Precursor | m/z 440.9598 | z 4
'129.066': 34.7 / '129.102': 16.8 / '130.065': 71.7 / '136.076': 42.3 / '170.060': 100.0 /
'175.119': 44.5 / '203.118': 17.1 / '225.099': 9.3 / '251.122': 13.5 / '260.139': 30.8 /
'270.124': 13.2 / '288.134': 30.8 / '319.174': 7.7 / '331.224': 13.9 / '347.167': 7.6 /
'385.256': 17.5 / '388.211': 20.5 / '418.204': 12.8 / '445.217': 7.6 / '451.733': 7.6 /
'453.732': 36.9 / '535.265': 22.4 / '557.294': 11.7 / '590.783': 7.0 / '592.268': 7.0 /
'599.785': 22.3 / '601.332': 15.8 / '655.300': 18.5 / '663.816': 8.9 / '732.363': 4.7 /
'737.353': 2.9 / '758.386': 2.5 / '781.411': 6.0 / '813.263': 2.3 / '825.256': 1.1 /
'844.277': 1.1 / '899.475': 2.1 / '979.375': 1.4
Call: TWFQEYMNSKDRR (prob. 99%)
Mods: none; Elemental formula: C77H113N23O23S; Mass error: +0.0 ppm; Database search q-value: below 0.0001; Species: Mus musculus; Measured neutral mass: 1759.810 Da
Identified fragments: 175.119: y1, 136.076: Imm-Y, 453.732: y7^2+, 288.134: b2, 260.139: a2, 535.265: y8^2+, 599.785: y9^2+, 388.211: y6^2+, 655.300: y10-NH3^2+, 331.224: y2, 270.124: b2-H2O, 663.816: y10^2+, 445.217: y7-NH3^2+, 590.783: y9-H2O^2+, 737.353: y11^2+, 758.386: y6-NH3

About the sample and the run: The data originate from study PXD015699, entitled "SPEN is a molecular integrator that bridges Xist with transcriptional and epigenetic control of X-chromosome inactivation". Biological source: Mus musculus. Nuclear extracts from 50 million cells, sonication and Benzonase digestion, overnight GFP-trap magnetic agarose immunoprecipitation, five washes. Recorded for this sample: material: nuclear extract; extract: GFP-trap immunoprecipitate. The peptides come from proteins digested with trypsin. Peptides were fragmented with HCD and the spectra were recorded on Q Exactive HF-X.